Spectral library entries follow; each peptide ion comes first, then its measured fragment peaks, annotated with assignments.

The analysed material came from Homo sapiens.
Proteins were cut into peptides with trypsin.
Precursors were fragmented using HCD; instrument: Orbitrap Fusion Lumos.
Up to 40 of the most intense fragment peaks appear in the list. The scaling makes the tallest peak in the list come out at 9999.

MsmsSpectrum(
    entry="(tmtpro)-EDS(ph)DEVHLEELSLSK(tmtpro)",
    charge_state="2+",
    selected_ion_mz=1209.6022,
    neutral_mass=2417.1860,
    peak_mz=np.array([1588.895, 1470.673, 1360.780, 1359.778, 1340.625, 1245.649, 1222.717, 1174.611, 1170.115, 1161.110, 1160.610, 1152.104, 1151.604, 1109.634, 1098.499, 1060.524, 1059.418, 980.593, 961.440, 946.501, 945.498, 862.373, 851.551, 783.438, 782.436, 738.467, 733.332, 651.435, 618.305, 549.283, 538.352, 451.320, 434.257, 388.287, 305.214, 230.170, 178.401, 178.394, 159.091, 138.055]),
    abundance=np.array([316, 330, 814, 659, 416, 417, 605, 415, 1318, 9999, 1983, 1399, 334, 746, 709, 539, 387, 525, 630, 587, 381, 429, 498, 504, 390, 915, 533, 532, 337, 1022, 1139, 1233, 432, 396, 599, 493, 843, 568, 327, 316]),
    label=["", "", "y9+ isotope", "y9+", "b9-H3PO4+", "", "y8+", "", "", "", "precursor-H3PO4++", "", "", "y7+", "b7-H3PO4+", "", "b6+", "y6+", "b6-H3PO4+", "", "", "b5-H3PO4+", "y5+", "", "", "y4+", "b4-H3PO4+", "y3+", "b3-H3PO4+", "b2+", "y2+", "y1+", "b1+", "", "whole tag", "", "", "", "", ""]
)
Reliability: confident

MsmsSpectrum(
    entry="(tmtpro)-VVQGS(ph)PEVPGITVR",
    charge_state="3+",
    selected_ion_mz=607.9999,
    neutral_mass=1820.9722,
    peak_mz=np.array([1093.597, 1082.614, 983.546, 967.554, 941.465, 870.502, 858.427, 843.488, 832.382, 760.451, 757.452, 750.467, 747.456, 741.460, 661.383, 642.392, 631.409, 621.425, 545.339, 522.357, 503.351, 492.277, 489.296, 480.241, 478.279, 471.236, 451.320, 427.756, 422.248, 413.758, 413.243, 405.245, 404.283, 375.234, 353.145, 321.700, 227.102, 224.102, 215.138, 196.107]),
    abundance=np.array([542, 574, 1111, 537, 1799, 857, 887, 514, 510, 500, 1853, 907, 1050, 1312, 1267, 9999, 2583, 1318, 1389, 2851, 2159, 2551, 1377, 553, 486, 582, 2282, 1402, 985, 2978, 680, 1124, 1278, 479, 589, 2203, 955, 673, 582, 518]),
    label=["y11-H3PO4+", "b8-H3PO4+", "b7-H3PO4+", "y9+", "", "y8+", "", "", "", "", "b5-H3PO4+", "", "", "y7+", "", "y6+", "b3+", "", "y5+", "", "b2+", "", "", "PEVPG internal", "", "", "", "", "", "", "", "", "b1+", "y3+", "", "y6++", "PE internal", "", "IT internal", ""]
)
Reliability: confident

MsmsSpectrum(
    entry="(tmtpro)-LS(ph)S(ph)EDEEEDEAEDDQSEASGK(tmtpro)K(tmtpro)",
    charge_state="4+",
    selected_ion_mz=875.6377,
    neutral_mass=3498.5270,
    peak_mz=np.array([1285.511, 1263.634, 1254.447, 1187.535, 1156.469, 1125.404, 1059.025, 1058.493, 1027.428, 996.362, 986.487, 936.991, 929.451, 901.472, 898.385, 892.468, 836.951, 830.461, 826.887, 800.409, 783.359, 779.439, 721.926, 713.413, 685.383, 657.897, 614.381, 562.315, 549.859, 514.341, 470.825, 465.230, 451.320, 418.298, 400.709, 374.119, 369.224, 356.108, 245.076, 241.081]),
    abundance=np.array([2588, 2607, 2252, 2346, 3081, 3645, 2428, 3178, 3942, 2629, 3010, 6948, 4658, 8114, 3032, 2336, 9828, 3435, 2387, 4160, 2252, 5107, 4174, 3159, 2815, 9999, 5756, 3037, 8173, 6943, 4846, 3496, 4519, 4191, 2439, 2376, 2553, 2690, 5292, 2439]),
    label=["b8-H3PO4+", "", "b7+", "", "b7-H3PO4+", "b6+", "y14++", "", "b6-H3PO4+", "b5+", "", "y12++", "", "y11++", "b5-H3PO4+", "y11-H2O++", "y10++", "", "", "", "b4-H3PO4+", "y9++", "y8++", "y8-NH3++", "", "y7++", "y6++", "", "y5++", "y4++", "y3++", "", "y1+", "b1+", "", "EDE internal", "", "EDE-H2O internal", "ED internal", ""]
)
Reliability: confident

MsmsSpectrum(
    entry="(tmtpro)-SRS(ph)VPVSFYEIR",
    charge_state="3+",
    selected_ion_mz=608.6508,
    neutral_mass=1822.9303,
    peak_mz=np.array([1179.618, 1178.614, 1109.594, 1010.526, 832.402, 816.487, 814.406, 794.927, 792.420, 785.922, 785.420, 783.914, 783.414, 782.914, 780.422, 769.374, 768.872, 746.435, 729.391, 728.889, 719.884, 699.409, 582.328, 581.994, 576.325, 575.990, 538.351, 505.769, 481.748, 451.319, 404.282, 358.722, 358.176, 344.724, 344.179, 309.188, 288.202, 274.677, 178.396, 175.119]),
    abundance=np.array([796, 757, 1229, 6742, 547, 694, 1733, 646, 589, 1373, 1080, 1772, 1625, 882, 835, 718, 539, 553, 687, 669, 1421, 663, 5649, 3427, 9999, 5644, 784, 578, 588, 1659, 565, 4555, 2445, 2242, 541, 6078, 4292, 1401, 691, 1682]),
    label=["y10-H3PO4+ isotope", "y10-H3PO4+", "y9+", "b6+", "", "", "b4+", "", "", "", "", "", "", "", "", "b10++ isotope", "b10++", "", "", "", "b10-H3PO4++", "", "", "", "precursor-H3PO4+++ isotope", "precursor-H3PO4+++", "", "b6++", "", "", "", "b4-H3PO4++", "b3++", "", "", "b3-H3PO4++", "y2+", "b2++", "", "y1+"]
)
Reliability: confident